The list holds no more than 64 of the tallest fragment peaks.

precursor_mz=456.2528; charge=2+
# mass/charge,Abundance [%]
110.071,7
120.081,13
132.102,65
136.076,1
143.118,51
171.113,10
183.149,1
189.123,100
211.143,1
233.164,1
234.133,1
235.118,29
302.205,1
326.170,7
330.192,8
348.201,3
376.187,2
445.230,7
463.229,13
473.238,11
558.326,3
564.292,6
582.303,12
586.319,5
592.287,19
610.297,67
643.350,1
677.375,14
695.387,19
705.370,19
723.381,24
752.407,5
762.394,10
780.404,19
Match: HPLDFIGL (confidence 99%)
Mods: none | Elemental formula: C44H66N10O11 | Calculated mass: 910.4913 Da | Error: -0.2 ppm | Share of listed intensity explained: 85% | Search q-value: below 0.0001 | Neutral mass: 910.491 Da | Residues whose order the peaks leave open: H1-P2
Labelled peaks:
189.123 → y2
610.297 → b5
132.102 → y1
235.118 → b2
723.381 → b6
780.404 → b7
592.287 → b5-H2O
705.370 → b6-H2O
695.387 → a6
463.229 → b4
120.081 → imm F
582.303 → a5
473.238 → int(PLDF)
762.394 → b7-H2O
171.113 → y2-H2O
330.192 → b3-H2O
110.071 → imm H
326.170 → int(PLD)
586.319 → int(PLDFI)
752.407 → a7
348.201 → b3
376.187 → int(LDF)
302.205 → y3
183.149 → int(PL-CO)
211.143 → int(PL)

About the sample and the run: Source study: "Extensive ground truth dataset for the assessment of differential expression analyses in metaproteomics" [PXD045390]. The protease used was trypsin. MS instrument: Orbitrap Exploris 480 | fragmentation: HCD.